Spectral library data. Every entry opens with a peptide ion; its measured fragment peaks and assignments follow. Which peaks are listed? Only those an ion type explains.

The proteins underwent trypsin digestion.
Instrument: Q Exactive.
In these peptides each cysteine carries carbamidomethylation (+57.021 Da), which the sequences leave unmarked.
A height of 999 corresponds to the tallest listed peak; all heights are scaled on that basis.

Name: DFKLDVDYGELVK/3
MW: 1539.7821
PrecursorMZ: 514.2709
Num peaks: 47
102.056 116 imm E
120.081 331 imm F
129.103 824 y1-H2O
130.087 196 y1-NH3
136.076 999 imm Y
147.113 325 y1
159.077 127 internal GE-CO
185.165 103 internal LV-CO
187.072 230 internal GE
193.098 24 internal YG-CO
213.160 34 internal LV
215.139 56 internal EL-CO
221.093 98 internal YG
228.171 38 y2-H2O
229.119 44 internal LD
235.109 354 a2
243.134 68 internal EL
246.182 202 y2
251.104 185 internal DY-CO
263.103 16 b2
276.172 51 internal FK
279.098 53 internal DY
282.146 12 internal GEL-H2O
300.156 294 internal GEL
330.131 11 internal DVD
336.120 46 internal DYG
350.136 158 internal YGE
357.214 86 internal KLD
359.266 100 y3
373.191 53 b3-H2O
391.199 45 b3
399.226 45 internal GELV
456.285 18 internal KLDV
463.219 61 internal YGEL
465.164 65 internal DYGE
470.302 12 y4-H2O
486.273 101 b4-H2O
488.308 39 y4
504.284 151 b4
545.330 410 y5
601.297 17 b5-H2O
619.310 320 b5
690.380 12 y6-H2O
708.395 162 y6
718.380 65 b6
823.425 60 y7
833.403 80 b7
Probability: 0.99